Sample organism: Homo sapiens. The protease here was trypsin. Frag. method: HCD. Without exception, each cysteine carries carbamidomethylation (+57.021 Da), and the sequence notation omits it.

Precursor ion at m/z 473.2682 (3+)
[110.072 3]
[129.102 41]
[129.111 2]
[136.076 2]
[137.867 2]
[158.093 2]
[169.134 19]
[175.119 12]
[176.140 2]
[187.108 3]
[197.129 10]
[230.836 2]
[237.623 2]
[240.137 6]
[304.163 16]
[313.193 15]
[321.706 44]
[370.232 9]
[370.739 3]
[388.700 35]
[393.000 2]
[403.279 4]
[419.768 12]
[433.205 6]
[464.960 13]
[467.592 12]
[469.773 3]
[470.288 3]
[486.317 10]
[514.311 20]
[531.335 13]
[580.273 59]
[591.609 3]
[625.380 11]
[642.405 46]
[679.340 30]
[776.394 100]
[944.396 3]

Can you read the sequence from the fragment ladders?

The precursor at m/z 473.2682 with charge 3+ has a neutral mass of 1416.783 Da.

y ions, from the C-terminus, starting at water plus a proton (19.018):
y1 175.119: +156.101 = R
y2 304.163: +129.044 = E
y3 433.205: +129.042 = E
y4 580.273: +147.068 = F
y5 679.340: +99.067 = V
y6 776.394: +97.054 = P
Taking the last y ion from MH+ leaves 641.40 = a stretch of undetermined residues

b ladder, read from the N-terminal end, beginning with a proton (1.007):
b ion 514.311: +513.304 = a stretch of undetermined residues
b ion 642.405: +128.094 = K

Putting the steps together: {513.304}KPVFEER. This is not a full sequence.

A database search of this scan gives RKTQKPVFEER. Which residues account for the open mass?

The gap of 513.304 is RKTQ, calculated 513.302.
Total: 1416.784 Da calculated, 1416.783 Da from the precursor.

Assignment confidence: 0.99
Peak annotations: 175.119 -> y1 | 304.163 -> y2 | 433.205 -> y3 | 580.273 -> y4 | 679.340 -> y5 | 776.394 -> y6 | 388.700 -> y6^2 | 514.311 -> b4 | 642.405 -> b5 | 321.706 -> b5^2 | 370.232 -> b6^2 | 419.768 -> b7^2 | 158.093 -> y1-17 | 625.380 -> b5-17 | 313.193 -> b5-17^2 | 486.317 -> a4 | 467.592 -> parent-17^3 | 169.134 -> int PV-28 | 197.129 -> int PV